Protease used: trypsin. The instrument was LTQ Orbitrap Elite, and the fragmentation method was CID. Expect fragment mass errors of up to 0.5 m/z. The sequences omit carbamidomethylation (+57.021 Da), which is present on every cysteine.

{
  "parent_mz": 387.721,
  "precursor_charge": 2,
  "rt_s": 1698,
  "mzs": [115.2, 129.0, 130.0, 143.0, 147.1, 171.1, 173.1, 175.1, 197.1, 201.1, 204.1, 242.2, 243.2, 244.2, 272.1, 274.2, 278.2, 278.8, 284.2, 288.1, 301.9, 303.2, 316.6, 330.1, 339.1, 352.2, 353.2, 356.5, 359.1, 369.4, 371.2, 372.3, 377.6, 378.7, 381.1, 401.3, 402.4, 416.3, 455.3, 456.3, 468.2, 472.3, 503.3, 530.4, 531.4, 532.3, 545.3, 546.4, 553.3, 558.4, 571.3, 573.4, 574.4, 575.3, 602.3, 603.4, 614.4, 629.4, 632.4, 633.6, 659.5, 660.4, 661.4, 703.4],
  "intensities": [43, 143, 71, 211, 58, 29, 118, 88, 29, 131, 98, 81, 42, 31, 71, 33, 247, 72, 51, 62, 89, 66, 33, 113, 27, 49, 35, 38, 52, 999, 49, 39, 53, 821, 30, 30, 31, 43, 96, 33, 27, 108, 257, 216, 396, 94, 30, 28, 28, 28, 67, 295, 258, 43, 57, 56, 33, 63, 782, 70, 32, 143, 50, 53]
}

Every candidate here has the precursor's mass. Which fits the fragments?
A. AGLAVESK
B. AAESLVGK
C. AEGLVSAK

The peptide is AAESLVGK (B).

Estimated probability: 99%
Fragment annotation: 129.0 (y1-H2O); 143.0 (b2); 147.1 (y1); 204.1 (y2); 272.1 (b3); 303.2 (y3); 359.1 (b4); 378.7 (precursor-H2O²⁺); 416.3 (y4); 472.3 (b5); 503.3 (y5); 553.3 (b6-H2O); 571.3 (b6); 614.4 (y6-H2O); 632.4 (y6); 633.6 (y6 isotope); 703.4 (y7)